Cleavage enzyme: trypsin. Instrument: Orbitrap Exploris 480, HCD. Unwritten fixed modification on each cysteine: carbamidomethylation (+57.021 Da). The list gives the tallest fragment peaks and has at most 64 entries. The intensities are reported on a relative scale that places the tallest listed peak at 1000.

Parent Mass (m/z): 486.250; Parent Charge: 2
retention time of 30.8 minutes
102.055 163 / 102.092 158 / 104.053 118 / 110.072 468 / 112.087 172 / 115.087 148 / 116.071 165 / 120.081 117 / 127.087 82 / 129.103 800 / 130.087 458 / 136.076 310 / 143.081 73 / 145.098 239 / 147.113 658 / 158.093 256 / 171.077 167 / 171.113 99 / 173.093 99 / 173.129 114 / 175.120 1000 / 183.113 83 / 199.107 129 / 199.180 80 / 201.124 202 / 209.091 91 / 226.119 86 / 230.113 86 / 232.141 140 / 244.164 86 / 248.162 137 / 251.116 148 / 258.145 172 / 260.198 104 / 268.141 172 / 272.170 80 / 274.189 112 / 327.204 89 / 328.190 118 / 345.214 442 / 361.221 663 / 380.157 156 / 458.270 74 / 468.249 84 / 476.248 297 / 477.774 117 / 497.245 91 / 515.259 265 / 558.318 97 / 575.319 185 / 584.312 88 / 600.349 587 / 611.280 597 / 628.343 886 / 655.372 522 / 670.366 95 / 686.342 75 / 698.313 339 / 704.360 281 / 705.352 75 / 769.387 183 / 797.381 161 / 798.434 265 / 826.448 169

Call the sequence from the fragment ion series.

The neutral mass is 970.485 Da for the 2+ precursor at m/z 486.250.

In the y series, reading runs from the C-terminus and begins at water plus a proton (19.018):
y1 175.120: +156.102 = R
y2 274.189: +99.069 = V
y3 361.221: +87.032 = S
y4 476.248: +115.027 = D
y5 575.319: +99.071 = V
y6 704.360: +129.041 = E
Gap from the last y ion to MH+: 267.13 = a stretch that the mass alone does not identify

b ladder as read from the N-terminus, with a proton (1.007) as the base:
b(n) 268.141: +267.134 = a stretch that the mass alone does not identify
b(n) 611.280: +343.139 = a stretch that the mass alone does not identify
b(n) 698.313: +87.033 = S
b(n) 797.381: +99.068 = V
The last b ion falls 156.10 short of MH+ minus water, which corresponds to R

Result: {267.134}EVDSVR, incomplete where a mass is shown.

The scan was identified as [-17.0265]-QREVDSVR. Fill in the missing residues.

267.134: [-17.0265]-QR, 267.133 by calculation
Peptide mass: 970.483 Da (calculated).

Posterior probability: 99%
Peak annotations: {"imm. E": 102.06, "imm. R-NH3": 112.09, "y1-NH3": 158.09, "y1": 175.12, "y4-NH3++": 230.11, "b2-NH3": 251.12, "b2": 268.14, "y2": 274.19, "y3": 361.22, "b3-NH3": 380.16, "y4": 476.25, "y5": 575.32, "b5": 611.28, "b6": 698.31, "y6": 704.36, "a7": 769.39, "b7": 797.38}